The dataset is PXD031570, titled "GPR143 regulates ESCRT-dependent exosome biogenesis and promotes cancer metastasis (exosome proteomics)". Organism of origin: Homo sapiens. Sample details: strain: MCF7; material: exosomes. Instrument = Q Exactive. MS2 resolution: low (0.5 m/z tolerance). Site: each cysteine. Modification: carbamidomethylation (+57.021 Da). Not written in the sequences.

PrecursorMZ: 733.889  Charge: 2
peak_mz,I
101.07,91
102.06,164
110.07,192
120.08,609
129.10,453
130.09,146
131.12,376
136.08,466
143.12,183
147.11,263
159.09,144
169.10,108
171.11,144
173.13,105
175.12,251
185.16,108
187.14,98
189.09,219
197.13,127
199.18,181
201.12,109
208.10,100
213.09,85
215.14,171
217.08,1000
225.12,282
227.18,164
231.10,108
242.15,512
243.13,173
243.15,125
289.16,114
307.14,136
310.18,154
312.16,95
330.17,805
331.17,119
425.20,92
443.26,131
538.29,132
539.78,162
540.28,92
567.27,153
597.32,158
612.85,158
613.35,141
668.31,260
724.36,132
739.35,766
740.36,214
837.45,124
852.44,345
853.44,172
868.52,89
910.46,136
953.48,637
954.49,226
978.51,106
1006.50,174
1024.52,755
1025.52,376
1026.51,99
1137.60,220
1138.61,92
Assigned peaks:
y1: 147.11
y9: 1024.52
y10: 1137.60
y11++: 612.85
b2: 243.13
b3: 330.17
b4: 443.26
b5: 540.28
b6: 668.31
b7: 739.35
b8: 852.44
y1-H2O: 129.10
y2-NH3: 201.12
y8-NH3: 910.46
b2-H2O: 225.12
b3-H2O: 312.16
b4-H2O: 425.20
a2: 215.14
b7 M+1: 740.36
b8 M+1: 853.44
y9 M+1: 1025.52
y10 M+1: 1138.61
Putative peptide: LESLPKALY[+79.9663]PGAK
Confidence: 0.99
Molecular formula: C65H108N15O21P; Share of listed intensity explained: 42%; Protein: Uncharacterized protein C9orf50 (C9orf50, Q5SZB4); Location: 321-333; Neutral mass: 1465.763 Da; Order not shown by the fragments: L1-E2, Y9-A12